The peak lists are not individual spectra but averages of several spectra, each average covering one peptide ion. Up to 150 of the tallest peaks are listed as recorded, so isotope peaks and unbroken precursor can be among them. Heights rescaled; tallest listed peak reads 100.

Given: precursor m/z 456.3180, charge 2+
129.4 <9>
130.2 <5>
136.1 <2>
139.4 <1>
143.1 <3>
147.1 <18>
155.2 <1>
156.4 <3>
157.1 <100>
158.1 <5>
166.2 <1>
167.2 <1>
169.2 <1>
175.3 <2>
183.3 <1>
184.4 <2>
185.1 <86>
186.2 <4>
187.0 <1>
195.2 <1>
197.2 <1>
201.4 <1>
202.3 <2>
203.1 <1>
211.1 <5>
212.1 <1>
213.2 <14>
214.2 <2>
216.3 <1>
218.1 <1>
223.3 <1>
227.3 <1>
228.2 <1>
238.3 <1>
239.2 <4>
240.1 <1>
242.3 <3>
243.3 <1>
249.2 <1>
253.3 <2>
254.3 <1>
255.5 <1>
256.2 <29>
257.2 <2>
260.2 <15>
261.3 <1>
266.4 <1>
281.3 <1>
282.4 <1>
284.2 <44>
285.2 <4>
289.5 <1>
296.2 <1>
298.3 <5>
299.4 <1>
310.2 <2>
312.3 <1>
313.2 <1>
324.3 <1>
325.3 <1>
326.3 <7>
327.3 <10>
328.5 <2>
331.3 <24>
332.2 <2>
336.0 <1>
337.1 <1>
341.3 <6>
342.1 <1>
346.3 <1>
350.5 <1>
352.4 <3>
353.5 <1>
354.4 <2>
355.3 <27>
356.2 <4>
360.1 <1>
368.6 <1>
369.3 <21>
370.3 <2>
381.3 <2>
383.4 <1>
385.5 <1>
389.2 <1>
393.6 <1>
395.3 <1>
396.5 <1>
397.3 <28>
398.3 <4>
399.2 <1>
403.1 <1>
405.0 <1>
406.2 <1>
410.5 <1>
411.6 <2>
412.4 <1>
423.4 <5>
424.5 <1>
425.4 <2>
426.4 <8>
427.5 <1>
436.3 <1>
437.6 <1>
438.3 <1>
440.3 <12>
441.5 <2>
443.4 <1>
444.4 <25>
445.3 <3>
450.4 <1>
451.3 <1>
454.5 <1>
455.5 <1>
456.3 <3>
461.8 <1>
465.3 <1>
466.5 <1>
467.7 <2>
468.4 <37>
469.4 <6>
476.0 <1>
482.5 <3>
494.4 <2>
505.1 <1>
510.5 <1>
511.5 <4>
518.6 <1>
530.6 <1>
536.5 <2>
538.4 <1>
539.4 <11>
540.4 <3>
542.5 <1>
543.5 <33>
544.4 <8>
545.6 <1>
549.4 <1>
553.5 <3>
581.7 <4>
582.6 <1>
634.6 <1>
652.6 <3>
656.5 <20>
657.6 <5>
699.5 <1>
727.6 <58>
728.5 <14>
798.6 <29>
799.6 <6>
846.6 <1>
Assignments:
  147.1 y1
  157.1 a2
  185.1 b2
  242.3 y2-H2O
  256.2 b3
  260.2 y2
  331.3 y3
  341.3 a4
  369.3 b4
  370.3 b4 isotope
  426.4 y4-H2O
  427.5 y4-H2O isotope
  440.3 a5
  444.4 y4
  445.3 y4 isotope
  468.4 b5
  469.4 b5 isotope
  543.5 y5
  544.4 y5 isotope
  553.5 a6
  652.6 b7
  656.5 y6
  657.6 y6 isotope
  727.6 y7
  728.5 y7 isotope
  798.6 y8
  799.6 y8 isotope
Shortlist:
  LAAIVLAIK - 0.99
PTMs: none
Molecular formula: C44H82N10O10
Monoisotopic mass: 910.6215 Da
Share of listed intensity explained: 64%
Order not shown by the fragments: none

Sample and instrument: The specimen is from Zea mays. Fragmentation was carried out by HCD. Fragments were measured at unit resolution, so match them within 0.5 m/z.